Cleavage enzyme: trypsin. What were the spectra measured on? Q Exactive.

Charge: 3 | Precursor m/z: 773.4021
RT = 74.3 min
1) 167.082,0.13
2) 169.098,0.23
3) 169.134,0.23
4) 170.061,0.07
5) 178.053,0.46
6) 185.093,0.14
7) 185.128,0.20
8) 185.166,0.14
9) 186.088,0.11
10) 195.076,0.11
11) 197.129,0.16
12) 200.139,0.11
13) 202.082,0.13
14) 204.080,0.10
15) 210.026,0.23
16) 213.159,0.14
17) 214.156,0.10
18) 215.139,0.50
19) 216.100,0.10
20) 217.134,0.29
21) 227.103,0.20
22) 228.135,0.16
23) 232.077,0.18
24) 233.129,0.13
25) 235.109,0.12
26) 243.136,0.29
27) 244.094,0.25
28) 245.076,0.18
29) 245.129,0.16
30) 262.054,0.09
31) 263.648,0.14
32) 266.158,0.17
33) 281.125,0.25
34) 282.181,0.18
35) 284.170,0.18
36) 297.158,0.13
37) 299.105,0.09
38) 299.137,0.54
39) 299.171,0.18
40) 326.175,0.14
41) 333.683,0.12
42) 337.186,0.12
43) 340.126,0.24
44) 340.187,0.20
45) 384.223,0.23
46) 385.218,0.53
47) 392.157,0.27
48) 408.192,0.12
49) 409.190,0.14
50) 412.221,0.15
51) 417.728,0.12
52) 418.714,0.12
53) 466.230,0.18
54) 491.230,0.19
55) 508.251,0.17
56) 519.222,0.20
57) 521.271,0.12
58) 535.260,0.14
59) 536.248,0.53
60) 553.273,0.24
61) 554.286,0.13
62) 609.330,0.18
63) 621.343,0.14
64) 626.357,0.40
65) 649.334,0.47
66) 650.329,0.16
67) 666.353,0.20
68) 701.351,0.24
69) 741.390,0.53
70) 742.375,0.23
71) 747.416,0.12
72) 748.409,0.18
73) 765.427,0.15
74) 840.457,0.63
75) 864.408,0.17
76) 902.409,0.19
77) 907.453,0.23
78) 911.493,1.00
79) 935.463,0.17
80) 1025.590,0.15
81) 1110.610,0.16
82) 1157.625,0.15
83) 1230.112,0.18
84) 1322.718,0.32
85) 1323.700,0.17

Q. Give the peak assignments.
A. b(2) 186.088, y(2)-H2O 266.158, internal-PSN-H2O 281.125, y(2) 284.170, internal-PSN 299.137, internal-NIA 299.171, b(4)-NH3 340.126, y(3) 385.218, y(7)-NH3++ 412.221, b(6)-H2O 535.260, b(6)-NH3 536.248, b(6) 553.273, y(5)-NH3 609.330, y(5) 626.357, b(7)-NH3 649.334, b(7) 666.353, y(6) 741.390, b(8)-H2O 747.416, b(8) 765.427, y(7) 840.457, b(9)-H2O 907.453, y(8) 911.493, y(12) 1322.718

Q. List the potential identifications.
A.
1. QGNGPVLVC[+57.0215]APSNIAVDQLTEK[+8.0142], probability 0.99